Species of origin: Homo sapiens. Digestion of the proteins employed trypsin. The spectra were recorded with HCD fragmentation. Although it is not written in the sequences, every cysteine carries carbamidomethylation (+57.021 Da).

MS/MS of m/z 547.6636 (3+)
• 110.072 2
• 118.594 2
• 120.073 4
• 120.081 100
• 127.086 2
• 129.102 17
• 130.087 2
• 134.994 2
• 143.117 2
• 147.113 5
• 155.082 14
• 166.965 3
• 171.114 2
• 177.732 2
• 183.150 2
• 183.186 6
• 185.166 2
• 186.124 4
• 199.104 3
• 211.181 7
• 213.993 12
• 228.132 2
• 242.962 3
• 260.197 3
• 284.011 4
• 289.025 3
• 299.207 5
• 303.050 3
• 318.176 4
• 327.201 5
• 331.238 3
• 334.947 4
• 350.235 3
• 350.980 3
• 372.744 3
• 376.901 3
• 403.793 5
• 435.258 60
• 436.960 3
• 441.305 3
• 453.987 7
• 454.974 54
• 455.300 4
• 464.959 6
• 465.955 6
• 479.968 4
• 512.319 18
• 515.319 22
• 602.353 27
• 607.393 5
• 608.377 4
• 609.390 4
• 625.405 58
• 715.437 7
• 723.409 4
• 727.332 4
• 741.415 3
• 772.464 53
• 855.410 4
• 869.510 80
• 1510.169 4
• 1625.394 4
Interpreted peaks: imm F 120.081 | PG-CO internal 127.086 | y1-H2O 129.102 | y1-NH3 130.087 | a2 143.117 | y1 147.113 | PG internal 155.082 | b2 171.114 | y2 260.197 | b3 299.207 | VNL internal 327.201 | y3 331.238 | b8²⁺ 435.258 | LKVN internal 455.300 | b5 512.319 | y5 515.319 | y6 602.353 | b6-H2O 607.393 | b6-NH3 608.377 | b6 625.405 | y7 715.437 | b7 772.464 | b8 869.510
Candidate: GLKVNLFPGLSPSALK
Assignment confidence: secure, 99%
Calculated monoisotopic mass: 1639.9661 Da; Error: +1.7 ppm; Explained intensity: 71%; Bonds covered: 12 of 15; From protein: 182 kDa tankyrase-1-binding protein (TNKS1BP1, Q9C0C2); Position in protein: 1642-1657; Observed mass: 1639.969 Da; Stretches of unproven order: G1-L2, V4-N5, P12-S13